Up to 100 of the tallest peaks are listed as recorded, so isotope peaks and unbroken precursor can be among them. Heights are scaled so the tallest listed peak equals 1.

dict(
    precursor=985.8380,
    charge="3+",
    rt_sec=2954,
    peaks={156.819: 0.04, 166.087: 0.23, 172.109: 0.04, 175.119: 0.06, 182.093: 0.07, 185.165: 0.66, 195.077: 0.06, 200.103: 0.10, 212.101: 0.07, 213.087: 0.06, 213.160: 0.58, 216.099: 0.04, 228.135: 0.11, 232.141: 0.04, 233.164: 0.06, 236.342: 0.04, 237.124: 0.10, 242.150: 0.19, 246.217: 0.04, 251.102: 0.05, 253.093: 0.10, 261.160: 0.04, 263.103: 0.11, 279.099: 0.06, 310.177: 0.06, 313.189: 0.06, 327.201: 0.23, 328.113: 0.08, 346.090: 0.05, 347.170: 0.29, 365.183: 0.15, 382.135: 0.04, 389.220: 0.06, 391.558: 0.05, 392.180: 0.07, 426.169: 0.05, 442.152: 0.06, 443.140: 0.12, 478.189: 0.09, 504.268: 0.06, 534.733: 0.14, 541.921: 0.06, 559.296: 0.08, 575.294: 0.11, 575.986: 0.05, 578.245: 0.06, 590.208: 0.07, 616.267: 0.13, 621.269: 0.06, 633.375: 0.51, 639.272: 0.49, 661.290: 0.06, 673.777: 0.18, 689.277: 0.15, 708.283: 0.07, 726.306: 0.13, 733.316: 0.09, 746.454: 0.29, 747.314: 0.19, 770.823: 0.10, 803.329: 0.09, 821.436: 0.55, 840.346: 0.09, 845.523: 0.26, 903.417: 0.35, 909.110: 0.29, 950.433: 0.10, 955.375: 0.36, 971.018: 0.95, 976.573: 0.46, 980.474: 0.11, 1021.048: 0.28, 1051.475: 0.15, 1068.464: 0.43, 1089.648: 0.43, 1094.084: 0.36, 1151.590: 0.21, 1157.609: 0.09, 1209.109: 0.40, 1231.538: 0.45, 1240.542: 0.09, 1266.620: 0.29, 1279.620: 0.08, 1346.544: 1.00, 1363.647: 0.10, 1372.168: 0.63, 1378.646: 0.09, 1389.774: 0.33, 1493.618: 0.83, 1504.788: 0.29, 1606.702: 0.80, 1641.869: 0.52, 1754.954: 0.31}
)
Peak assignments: 175.119 is y1, 633.375 is y5, 746.454 is y6, 845.523 is y7, 976.573 is y8, 1089.648 is y9, 1389.774 is y11, 1504.788 is y12, 1641.869 is y13, 821.436 is y13(2+), 1754.954 is y14, 971.018 is y15(2+), 1094.084 is y17(2+), 1151.590 is y18(2+), 1209.109 is y19(2+), 1266.620 is y20(2+), 1372.168 is y22(2+), 213.160 is b2, 327.201 is b3, 1363.647 is y22-NH3(2+), 310.177 is b3-NH3, 185.165 is a2, 212.101 is int NP, 213.087 is int PD, 228.135 is int IN, 233.164 is int FL-CO, 251.102 is int DY-CO, 253.093 is int HD, 261.160 is int FL, 263.103 is int DF, 279.099 is int DY, 328.113 is int PDD, 346.090 is int DDD, 443.140 is int PDDD, 590.208 is int PDDDF, 689.277 is int PDDDFV
Candidate: VINPDDDFVWIHDYHLMVLPTFLR [99%]
Modified residues: none | Calculated mass: 2954.4789 Da | Matched intensity: 50% | Backbone bonds with an ion: 17 of 23 | Protein's organism: Arabidopsis thaliana | Precursor neutral mass: 2954.492 Da | Order taken from the database: V1-I2, F8-V9, Y14-H15, P20-L23

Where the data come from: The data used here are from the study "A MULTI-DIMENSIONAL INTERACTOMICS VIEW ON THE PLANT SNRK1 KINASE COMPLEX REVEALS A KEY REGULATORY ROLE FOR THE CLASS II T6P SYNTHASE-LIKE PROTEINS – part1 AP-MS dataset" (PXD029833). Derived from Arabidopsis thaliana. The study maps the protein interaction landscape of the plant SnRK1 kinase complex in Arabidopsis. This part holds affinity purification–mass spectrometry runs of GSrhino-tagged SnRK1 subunits and interactors, expressed in cell cultures or seedlings, with some experiments using DSP cross-linking or digitonin. Digestion of the proteins employed trypsin.